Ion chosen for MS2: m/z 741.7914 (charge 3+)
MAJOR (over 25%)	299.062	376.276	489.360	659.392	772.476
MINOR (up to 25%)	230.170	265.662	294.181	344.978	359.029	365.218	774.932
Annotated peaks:
- tag ion, 230.170
- int PPV, 294.181
- int PPVA, 365.218
- y1, 376.276
- y2, 489.360
- b4, 659.392
- b5, 772.476
Rank 1: (+229.16)-TLSQLPPVAAVLDSLIK(+229.16), highly likely
PTMs: a TMT 6/10/11-plex tag on the N-terminus and a TMT 6/10/11-plex tag on K17; Chemical formula: C97[13C]8H181N21[15N]2O28; Calculated mass: 2222.3656 Da; Backbone bonds with an ion: 4 of 16; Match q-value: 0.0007; Organism: Danio rerio; Precursor neutral mass: 2222.352 Da; Stretches of unproven order: T1-Q4, P6-L15

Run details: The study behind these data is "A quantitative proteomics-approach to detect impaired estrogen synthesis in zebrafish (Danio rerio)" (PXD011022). The sample was sourced from Danio rerio. Zebrafish were exposed for 21 days to the aromatase inhibitor fadrozole at 0, 0.1, 1 and 10 µg/L in a fish short-term reproduction assay to link aromatase inhibition with reproductive effects. Liver and gonad proteomes of each sex were quantified by TMT-6plex, with the dose groups and replicates pooled into one multiplexed run per tissue. The digestion used trypsin. Instrument: Q Exactive.